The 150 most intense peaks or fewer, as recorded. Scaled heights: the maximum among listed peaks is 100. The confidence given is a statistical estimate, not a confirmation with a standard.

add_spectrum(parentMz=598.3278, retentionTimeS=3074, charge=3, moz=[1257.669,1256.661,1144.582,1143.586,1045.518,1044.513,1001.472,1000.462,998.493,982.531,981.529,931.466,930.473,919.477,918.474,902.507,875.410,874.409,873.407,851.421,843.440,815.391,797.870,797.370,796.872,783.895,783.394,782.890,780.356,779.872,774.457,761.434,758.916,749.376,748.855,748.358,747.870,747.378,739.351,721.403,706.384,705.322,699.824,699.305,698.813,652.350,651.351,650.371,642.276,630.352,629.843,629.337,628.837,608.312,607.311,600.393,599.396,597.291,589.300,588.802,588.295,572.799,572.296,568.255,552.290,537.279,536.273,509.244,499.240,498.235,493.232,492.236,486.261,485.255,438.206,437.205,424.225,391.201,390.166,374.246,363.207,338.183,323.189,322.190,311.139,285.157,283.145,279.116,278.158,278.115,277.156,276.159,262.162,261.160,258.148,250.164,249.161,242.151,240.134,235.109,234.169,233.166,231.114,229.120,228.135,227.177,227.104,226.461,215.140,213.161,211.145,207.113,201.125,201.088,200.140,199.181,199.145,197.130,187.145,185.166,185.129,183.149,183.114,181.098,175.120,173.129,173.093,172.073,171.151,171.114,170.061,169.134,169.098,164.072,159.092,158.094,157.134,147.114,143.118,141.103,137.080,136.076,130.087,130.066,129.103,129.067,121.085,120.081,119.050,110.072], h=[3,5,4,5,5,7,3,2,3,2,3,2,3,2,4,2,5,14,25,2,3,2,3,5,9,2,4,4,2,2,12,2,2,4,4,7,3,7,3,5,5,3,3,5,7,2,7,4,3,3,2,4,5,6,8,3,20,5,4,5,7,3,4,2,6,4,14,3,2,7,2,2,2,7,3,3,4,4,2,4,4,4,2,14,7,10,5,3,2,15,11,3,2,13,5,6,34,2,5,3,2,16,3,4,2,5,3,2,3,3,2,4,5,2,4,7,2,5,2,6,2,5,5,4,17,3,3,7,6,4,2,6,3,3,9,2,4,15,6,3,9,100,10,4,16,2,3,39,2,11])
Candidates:
1. IYFILVNSHVAPYEK, probability 99%
Precursor mass error: +3.1 ppm | Explained intensity: 49% | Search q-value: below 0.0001 | Measured neutral mass: 1791.962 Da
Fragment matches:
  136.076 imm. Y
  120.081 imm. F
  249.161 a2
  129.103 y1-H2O
  233.166 internal-FI-CO
  147.114 y1
  536.273 y4
  261.160 internal-FI
  110.072 imm. H
  277.156 b2
  130.087 y1-NH3
  137.080 imm. Y 13C
  607.311 y5
  1044.513 y9
  199.181 internal-IL-CO
  311.139 internal-YF
  250.164 a2 13C
  143.118 internal-VA-CO
  185.166 internal-LV-CO
  608.312 y5 13C
  283.145 internal-YF-CO
  1143.586 y10
  258.148 y2-H2O
  706.384 y6
  227.177 internal-IL
  628.837 y11^2
  1045.518 y9 13C
  1256.661 y11
  374.246 internal-FIL
  171.114 internal-VA
  130.066 y2-NH3^2
  537.279 y4 13C
  1144.582 y10 13C
  629.337 y11^2 13C
  572.296 y10^2
  424.225 b3
  930.473 y8
  276.159 y2
  843.440 y7
  121.085 imm. F 13C
  572.799 y10^2 13C
  213.161 internal-LV
  1257.669 y11 13C
  141.103 internal-AP-CO
  169.098 internal-AP
  278.158 b2 13C
  390.166 internal-PYE
  758.916 y13^2
  629.843 y11^2 13C2
  234.169 internal-FI-CO 13C
  262.162 internal-FI 13C
Further peaks fit a co-eluting peptide: GGYLIGNLQPAHMDFR, 3+, precursor 596.97. Ions: y1 175.120, b3 278.115, y2 322.190, b4 391.201, y4 568.255, y5 705.322, y7 873.407, y8 1001.472

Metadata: The protein sample was treated with trypsin for digestion. Tandem mass spectra were obtained by HCD.